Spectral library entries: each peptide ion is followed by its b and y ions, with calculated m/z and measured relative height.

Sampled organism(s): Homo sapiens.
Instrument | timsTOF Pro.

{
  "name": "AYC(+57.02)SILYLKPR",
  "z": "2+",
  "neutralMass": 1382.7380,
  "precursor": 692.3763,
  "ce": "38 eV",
  "peak_list": [[235.108, 0.58, "b2+"], [272.172, 0.11, "y2+"], [395.138, 0.42, "b3+"], [400.267, 0.69, "y3+"], [482.170, 0.21, "b4+"], [513.351, 0.81, "y4+"], [595.254, 0.12, "b5+"], [676.414, 1.00, "y5+"], [789.498, 0.77, "y6+"], [902.582, 0.32, "y7+"], [989.614, 0.47, "y8+"], [1149.645, 0.27, "y9+"]]
}

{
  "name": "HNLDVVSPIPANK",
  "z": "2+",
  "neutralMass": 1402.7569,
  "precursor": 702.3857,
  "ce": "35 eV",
  "peak_list": [[252.109, 0.23, "b2+"], [261.156, 0.29, "y2+"], [332.193, 0.17, "y3+"], [365.193, 0.71, "b3+"], [429.246, 1.00, "y4+"], [480.220, 0.23, "b4+"], [542.330, 0.24, "y5+"], [579.289, 0.05, "b5+"], [639.382, 0.21, "y6+"], [678.357, 0.39, "b6+"], [726.414, 0.25, "y7+"], [765.389, 0.10, "b7+"], [825.483, 0.21, "y8+"], [862.442, 0.25, "b8+"], [924.551, 0.19, "y9+"], [975.526, 0.45, "b9+"], [1039.578, 0.19, "y10+"], [1072.579, 0.33, "b10+"], [1143.616, 0.27, "b11+"], [1152.662, 0.19, "y11+"], [1266.705, 0.14, "y12+"]]
}

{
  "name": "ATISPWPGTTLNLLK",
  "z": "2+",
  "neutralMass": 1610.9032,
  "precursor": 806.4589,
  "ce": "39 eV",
  "peak_list": [[260.197, 0.40, "y2+"], [286.176, 0.32, "b3+"], [373.208, 0.93, "b4+"], [373.281, 0.21, "y3+"], [470.261, 0.57, "b5+"], [487.324, 0.30, "y4+"], [600.408, 0.30, "y5+"], [656.340, 0.58, "b6+"], [701.456, 0.26, "y6+"], [753.393, 0.26, "b7+"], [802.503, 0.12, "y7+"], [810.414, 0.17, "b8+"], [859.525, 0.26, "y8+"], [911.462, 0.05, "b9+"], [956.578, 1.00, "y9+"], [1142.657, 0.18, "y10+"], [1239.710, 0.30, "y11+"], [1326.742, 0.06, "y12+"], [1439.826, 0.10, "y13+"]]
}

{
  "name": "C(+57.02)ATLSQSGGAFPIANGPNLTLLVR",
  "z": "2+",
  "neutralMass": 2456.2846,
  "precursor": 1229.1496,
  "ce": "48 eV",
  "peak_list": [[274.187, 0.35, "y2+"], [333.123, 0.10, "b3+"], [387.271, 0.10, "y3+"], [500.355, 0.22, "y4+"], [601.403, 0.37, "y5+"], [661.297, 1.00, "b6+"], [714.487, 0.23, "y6+"], [748.329, 0.64, "b7+"], [805.351, 0.46, "b8+"], [862.372, 0.40, "b9+"], [933.409, 0.21, "b10+"], [1080.478, 0.34, "b11+"], [1096.647, 0.36, "y10+"], [1167.684, 0.22, "y11+"], [1377.821, 0.30, "y13+"], [1595.927, 0.48, "y15+"]]
}

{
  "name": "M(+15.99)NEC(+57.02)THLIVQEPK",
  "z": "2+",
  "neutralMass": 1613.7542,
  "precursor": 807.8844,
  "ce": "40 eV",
  "peak_list": [[244.166, 1.00, "y2+"], [262.086, 0.39, "b2+"], [373.208, 0.53, "y3+"], [391.128, 0.91, "b3+"], [501.267, 0.43, "y4+"], [551.159, 0.42, "b4+"], [600.335, 0.75, "y5+"], [652.207, 0.20, "b5+"], [713.419, 0.62, "y6+"], [789.265, 0.50, "b6+"], [826.503, 0.18, "y7+"], [902.349, 0.25, "b7+"], [963.562, 0.64, "y8+"], [1015.434, 0.23, "b8+"], [1114.502, 0.19, "b9+"], [1224.641, 0.31, "y10+"], [1353.683, 0.36, "y11+"], [1371.603, 0.27, "b11+"]]
}